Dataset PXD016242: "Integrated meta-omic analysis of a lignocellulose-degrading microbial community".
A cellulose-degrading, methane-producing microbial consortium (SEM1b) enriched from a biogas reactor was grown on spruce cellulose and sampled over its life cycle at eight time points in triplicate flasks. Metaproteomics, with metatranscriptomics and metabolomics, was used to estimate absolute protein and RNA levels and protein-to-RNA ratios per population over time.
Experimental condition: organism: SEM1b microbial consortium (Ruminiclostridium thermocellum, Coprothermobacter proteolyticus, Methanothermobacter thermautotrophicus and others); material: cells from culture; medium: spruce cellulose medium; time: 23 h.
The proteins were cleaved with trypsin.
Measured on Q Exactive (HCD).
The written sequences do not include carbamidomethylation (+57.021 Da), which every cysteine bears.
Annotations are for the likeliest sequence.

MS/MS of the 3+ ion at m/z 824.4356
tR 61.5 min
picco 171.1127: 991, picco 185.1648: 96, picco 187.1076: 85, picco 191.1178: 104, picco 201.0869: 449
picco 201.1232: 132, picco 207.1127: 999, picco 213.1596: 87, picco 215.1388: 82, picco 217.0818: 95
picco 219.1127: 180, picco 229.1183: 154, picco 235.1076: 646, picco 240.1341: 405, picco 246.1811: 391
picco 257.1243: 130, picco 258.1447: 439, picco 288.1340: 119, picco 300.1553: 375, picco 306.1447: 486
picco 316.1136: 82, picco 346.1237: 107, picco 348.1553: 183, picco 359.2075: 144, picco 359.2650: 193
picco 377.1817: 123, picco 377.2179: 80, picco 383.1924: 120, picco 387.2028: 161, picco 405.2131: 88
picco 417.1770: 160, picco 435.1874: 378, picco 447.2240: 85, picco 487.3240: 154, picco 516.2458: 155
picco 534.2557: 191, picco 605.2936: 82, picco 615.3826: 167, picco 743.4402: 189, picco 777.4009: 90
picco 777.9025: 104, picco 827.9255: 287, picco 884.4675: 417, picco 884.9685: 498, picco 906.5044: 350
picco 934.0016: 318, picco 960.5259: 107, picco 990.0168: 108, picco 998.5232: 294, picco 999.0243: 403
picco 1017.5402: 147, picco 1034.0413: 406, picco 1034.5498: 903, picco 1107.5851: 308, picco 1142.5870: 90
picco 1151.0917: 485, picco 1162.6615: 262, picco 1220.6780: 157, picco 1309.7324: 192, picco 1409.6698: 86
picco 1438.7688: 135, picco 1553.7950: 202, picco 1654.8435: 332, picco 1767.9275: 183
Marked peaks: y2 +VK (246.1811) | y3 +I (359.2650) | y4 +Q (487.3240) | y5 +Q (615.3826) | y6 +Q (743.4402) | y7 +Y (906.5044) | y9 +KQ (1162.6615) | y10 +F (1309.7324) | y11 +E (1438.7688) | y12 +D (1553.7950) | y12++ (777.4009) | y13 +T (1654.8435) | y13++ (827.9255) | y14 +L (1767.9275) | y14++ (884.4675) | y15++ +V (934.0016) | y16++ +E (998.5232) | y17++ +A (1034.0413) | y18++ +F (1107.5851) | y19++ +S (1151.0917) | b2 +AV (171.1127) | b3 +S (258.1447) | b4 +F (405.2131) | b6 +AE (605.2936) | y8-NH3 (1017.5402) | y16-NH3++ (990.0168) | y19-NH3++ (1142.5870) | b3-H2O (240.1341) | b4-H2O (387.2028) | a4 (377.2179) | int VL-CO (185.1648) | int VS (187.1076) | int FA-CO (191.1178) | int AE (201.0869) | int EV-CO (201.1232) | int SF-CO (207.1127) | int VL (213.1596) | int LT (215.1388) | int TD (217.0818) | int FA (219.1127) | int EV (229.1183) | int SF (235.1076) | int QQ (257.1243) | int SFA-H2O (288.1340) | int AEV (300.1553) | int SFA (306.1447) | int TDE (346.1237) | int FAE (348.1553) | int SFAE (435.1874) | int FAEV (447.2240) | y12++ iso1 (777.9025) | y14++ iso1 (884.9685) | y16++ iso1 (999.0243) | y17++ iso1 (1034.5498)
Potential peptides:
* AVSFAEVLTDEFKQYQQQIVK - 99%
Modifications: none
Elemental formula: C113H175N27O35
Calculated monoisotopic mass: 2470.2744 Da
Error: +4.3 ppm
Explained intensity: 92%
Cleavages seen: 17 of 20
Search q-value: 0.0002
Protein: Serine hydroxymethyltransferase (glyA, A3DEB1)
Precursor neutral mass: 2470.285 Da